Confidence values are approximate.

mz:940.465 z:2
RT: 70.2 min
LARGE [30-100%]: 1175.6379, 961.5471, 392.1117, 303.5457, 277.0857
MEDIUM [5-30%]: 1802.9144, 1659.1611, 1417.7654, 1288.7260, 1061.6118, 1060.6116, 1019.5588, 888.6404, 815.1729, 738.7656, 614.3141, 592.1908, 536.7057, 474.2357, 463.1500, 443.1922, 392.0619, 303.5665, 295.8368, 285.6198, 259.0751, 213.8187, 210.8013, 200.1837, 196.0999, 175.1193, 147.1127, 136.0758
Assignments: 175.1193 (y1); 961.5471 (y8); 1060.6116 (y9); 1175.6379 (y10); 1288.7260 (y11); 1417.7654 (y12); 277.0857 (b2); 392.1117 (b3); 463.1500 (b4); 592.1908 (b5); 259.0751 (b2-H2O); 1061.6118 (y9 13C)
Proposed sequence: M(+15.99)EN(+0.98)AELDVPIQSIFTR (99%)
Modified residues: oxidation on M1 and deamidation on N3; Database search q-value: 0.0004; Source protein: Thrombospondin-1 (THBS1, F6YR34); Organism: Equus caballus

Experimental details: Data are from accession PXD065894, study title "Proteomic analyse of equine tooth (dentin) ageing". Species sampled: Equus caballus. Sample details: material: dentin. Cleaved with trypsin. These spectra were measured on Q Exactive HF.